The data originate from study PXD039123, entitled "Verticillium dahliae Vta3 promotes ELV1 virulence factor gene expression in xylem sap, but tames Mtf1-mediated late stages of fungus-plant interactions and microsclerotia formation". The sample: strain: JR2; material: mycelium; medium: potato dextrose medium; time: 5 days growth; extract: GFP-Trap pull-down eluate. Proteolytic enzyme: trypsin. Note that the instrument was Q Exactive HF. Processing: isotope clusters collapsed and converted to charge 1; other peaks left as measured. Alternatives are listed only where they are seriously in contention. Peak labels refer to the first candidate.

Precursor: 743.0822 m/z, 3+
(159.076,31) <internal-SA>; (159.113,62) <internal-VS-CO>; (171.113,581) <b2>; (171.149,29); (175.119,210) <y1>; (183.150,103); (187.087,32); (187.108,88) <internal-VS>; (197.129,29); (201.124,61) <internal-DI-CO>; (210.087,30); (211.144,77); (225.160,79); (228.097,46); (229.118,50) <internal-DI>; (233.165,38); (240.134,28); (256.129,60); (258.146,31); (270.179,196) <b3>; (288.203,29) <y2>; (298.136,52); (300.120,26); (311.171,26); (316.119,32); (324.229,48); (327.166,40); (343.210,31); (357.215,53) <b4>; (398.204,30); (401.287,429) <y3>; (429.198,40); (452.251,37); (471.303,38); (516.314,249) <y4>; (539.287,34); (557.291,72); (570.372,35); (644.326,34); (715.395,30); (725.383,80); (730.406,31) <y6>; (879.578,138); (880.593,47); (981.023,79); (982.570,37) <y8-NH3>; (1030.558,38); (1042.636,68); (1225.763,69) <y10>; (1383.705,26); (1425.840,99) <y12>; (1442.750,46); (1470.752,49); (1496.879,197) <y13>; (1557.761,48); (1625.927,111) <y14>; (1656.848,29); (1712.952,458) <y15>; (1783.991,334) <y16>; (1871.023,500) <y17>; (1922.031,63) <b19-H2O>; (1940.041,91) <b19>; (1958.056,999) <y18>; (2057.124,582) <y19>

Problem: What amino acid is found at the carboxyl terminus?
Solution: R, arginine.

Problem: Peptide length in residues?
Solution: 21 amino acid residues.

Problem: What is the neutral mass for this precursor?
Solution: In daltons, 2226.225, from (m/z − 1.00728) × 3.

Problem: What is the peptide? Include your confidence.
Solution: AVVSSASEAAELLLRVDDIIR, probability 0.99